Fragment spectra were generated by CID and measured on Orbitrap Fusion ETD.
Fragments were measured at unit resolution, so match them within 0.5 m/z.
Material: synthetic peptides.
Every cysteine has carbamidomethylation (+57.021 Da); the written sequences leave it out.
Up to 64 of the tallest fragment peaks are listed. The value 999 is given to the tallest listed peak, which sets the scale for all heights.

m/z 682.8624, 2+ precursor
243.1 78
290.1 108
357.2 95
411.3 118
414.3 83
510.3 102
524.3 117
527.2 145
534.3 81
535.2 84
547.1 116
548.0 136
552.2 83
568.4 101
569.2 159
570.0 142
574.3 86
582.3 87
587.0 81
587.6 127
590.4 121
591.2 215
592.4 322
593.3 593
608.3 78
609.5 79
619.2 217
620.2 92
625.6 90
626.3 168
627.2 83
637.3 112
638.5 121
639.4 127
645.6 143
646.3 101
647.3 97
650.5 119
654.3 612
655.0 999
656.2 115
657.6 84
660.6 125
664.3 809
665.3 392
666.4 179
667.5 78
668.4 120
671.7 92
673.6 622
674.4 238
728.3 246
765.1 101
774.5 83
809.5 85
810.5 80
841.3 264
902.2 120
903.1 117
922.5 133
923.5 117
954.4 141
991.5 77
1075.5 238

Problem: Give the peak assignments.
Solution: 290.1: y2, 591.2: y5, 728.3: y6, 841.3: y7, 954.4: y8, 639.4: y11^2, 411.3: b4, 524.3: b5, 774.5: b7, 1075.5: b10, 534.3: y9^2 or y4, 673.6: prec-H2O^2

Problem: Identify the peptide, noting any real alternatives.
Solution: {"SPLLILHGEDDR": "99%"}

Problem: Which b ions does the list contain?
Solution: b4, b5, b7 and b10.